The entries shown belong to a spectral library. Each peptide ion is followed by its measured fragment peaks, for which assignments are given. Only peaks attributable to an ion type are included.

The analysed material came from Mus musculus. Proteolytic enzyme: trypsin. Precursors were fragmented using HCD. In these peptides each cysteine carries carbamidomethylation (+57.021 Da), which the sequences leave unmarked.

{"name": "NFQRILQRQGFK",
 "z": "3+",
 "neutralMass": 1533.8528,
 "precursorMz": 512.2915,
 "ions": [[101.071, 12, "Imm-Q"], [112.087, 5, "Imm-R-17"], [120.081, 100, "Imm-F"], [129.102, 65, "y1-18"], [130.086, 54, "y1-17"], [147.113, 36, "y1"], [234.124, 38, "a2"], [245.092, 5, "b2-17"], [262.118, 5, "b2"], [273.642, 4, "b4^2"], [285.167, 5, "int QR"], [294.181, 6, "y2"], [351.202, 4, "y3"], [398.250, 4, "int QRI"], [438.756, 3, "y7^2"], [462.234, 3, "y4-17"], [474.277, 7, "y11^3"], [506.616, 7, "precursor-17^3"], [528.807, 5, "b8^2"], [529.251, 4, "b4-17"], [546.278, 8, "b4"], [564.833, 11, "y9-17^2"], [612.834, 9, "b10-17^2"], [618.340, 4, "y5-17"], [621.346, 15, "b10^2"], [628.861, 25, "y10-17^2"], [635.368, 5, "y5"], [637.378, 26, "y10^2"], [659.362, 4, "b5"], [686.368, 4, "b11-17^2"], [694.880, 7, "b11^2"], [695.378, 9, "b11^2 iso1"], [702.402, 14, "y11-17^2"], [710.912, 23, "y11^2"], [746.394, 7, "y6-17"], [763.420, 10, "y6"], [772.442, 3, "b6"], [859.481, 4, "y7-17"], [876.504, 8, "y7"], [989.588, 4, "y8"]]}
Estimated confidence: secure, 99%

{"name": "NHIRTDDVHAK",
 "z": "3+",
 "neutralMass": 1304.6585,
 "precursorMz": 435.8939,
 "ions": [[101.108, 1, "Imm-K"], [110.072, 100, "Imm-H"], [129.102, 27, "y1-18"], [130.087, 16, "y1-17"], [147.113, 16, "y1"], [181.109, 1, "int HA-28"], [200.140, 3, "y2-18"], [201.124, 2, "y2-17"], [209.104, 5, "int HA"], [209.140, 1, "int VH-28"], [218.150, 11, "y2"], [224.114, 2, "a2"], [235.083, 12, "b2-17"], [237.135, 5, "int VH"], [252.109, 8, "b2"], [308.172, 2, "int VHA"], [352.161, 2, "int DVH"], [355.209, 3, "y3"], [360.675, 1, "b6-17^2"], [365.194, 1, "b3"], [397.879, 2, "y10^3"], [418.188, 4, "b7-17^2"], [426.702, 6, "b7^2"], [454.277, 3, "y4"], [486.268, 2, "int IRTD"], [488.213, 2, "int RTDD"], [527.785, 3, "y9^2"], [720.341, 1, "b6-17"], [737.369, 1, "b6"], [835.370, 6, "b7-17"], [852.396, 18, "b7"], [934.439, 2, "b8-17"], [951.464, 4, "b8"]]}
Estimated confidence: secure, 99%

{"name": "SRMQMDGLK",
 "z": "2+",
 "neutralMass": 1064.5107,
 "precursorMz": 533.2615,
 "ions": [[101.071, 5, "Imm-Q"], [101.108, 3, "Imm-K"], [104.053, 12, "Imm-M"], [112.087, 2, "Imm-R-17"], [129.102, 86, "y1-18"], [130.086, 98, "y1-17"], [143.118, 12, "int GL-28"], [147.113, 100, "y1"], [171.113, 4, "int GL"], [227.114, 27, "b2-17"], [242.187, 3, "y2-18"], [244.140, 13, "b2"], [247.075, 3, "int MD"], [260.106, 9, "int MQ"], [260.197, 14, "y2"], [304.096, 2, "int MDG"], [317.218, 29, "y3"], [347.186, 2, "a3"], [358.154, 6, "b3-17"], [375.133, 2, "int QMD"], [375.180, 8, "b3"], [432.244, 4, "y4"], [475.244, 5, "a4"], [486.213, 7, "b4-17"], [503.239, 19, "b4"], [506.174, 3, "int MQMD"], [524.258, 4, "precursor-18^2"], [606.284, 10, "a5"], [617.250, 2, "b5-17"], [634.279, 6, "b5"], [731.294, 3, "b6-18"], [749.306, 79, "b6"], [778.334, 7, "a7"], [789.300, 2, "b7-17"], [806.328, 81, "b7"], [822.382, 6, "y7"], [891.416, 58, "a8"], [919.409, 13, "b8"]]}
Estimated confidence: secure, 99%

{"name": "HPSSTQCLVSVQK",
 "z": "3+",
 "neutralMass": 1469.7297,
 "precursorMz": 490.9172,
 "ions": [[101.071, 44, "Imm-Q"], [110.072, 27, "Imm-H"], [129.102, 35, "y1-18"], [130.086, 17, "y1-17"], [133.043, 48, "Imm-C(cam)"], [147.113, 24, "y1"], [157.097, 4, "int PS-28"], [159.113, 18, "int VS-28"], [169.097, 3, "int VS-18"], [185.092, 5, "int PS"], [185.165, 9, "int LV-28"], [187.108, 20, "int VS"], [212.103, 3, "int TQ-18"], [213.160, 7, "int LV"], [228.134, 14, "int VQ"], [230.113, 4, "int TQ"], [235.119, 100, "b2"], [246.128, 20, "int CL-28"], [246.612, 3, "b5-18^2"], [257.161, 31, "y2-18"], [258.145, 55, "y2-17"], [274.121, 7, "int CL"], [275.171, 30, "y2"], [282.181, 7, "int LVS-18"], [300.191, 4, "int LVS"], [304.140, 10, "b3-18"], [310.642, 11, "b6-18^2"], [315.166, 10, "int SVQ"], [319.648, 8, "b6^2"], [322.151, 7, "b3"], [373.190, 7, "int CLV"], [374.239, 19, "y3"], [391.172, 11, "b4-18"], [399.663, 7, "b7^2"], [409.182, 9, "b4"], [414.234, 4, "int VSVQ"], [444.245, 5, "y4-17"], [461.271, 63, "y4"], [501.229, 4, "int PSSTQ"], [510.229, 17, "b5"], [542.329, 4, "y5-18"], [543.312, 3, "y5-17"], [560.340, 59, "y5"], [610.294, 4, "a6"], [620.278, 16, "b6-18"], [638.288, 25, "b6"], [673.424, 22, "y6"], [770.324, 4, "a7"], [780.309, 7, "b7-18"], [781.296, 5, "b7-17"], [798.319, 18, "b7"], [833.454, 13, "y7"], [911.402, 4, "b8"]]}
Estimated confidence: secure, 99%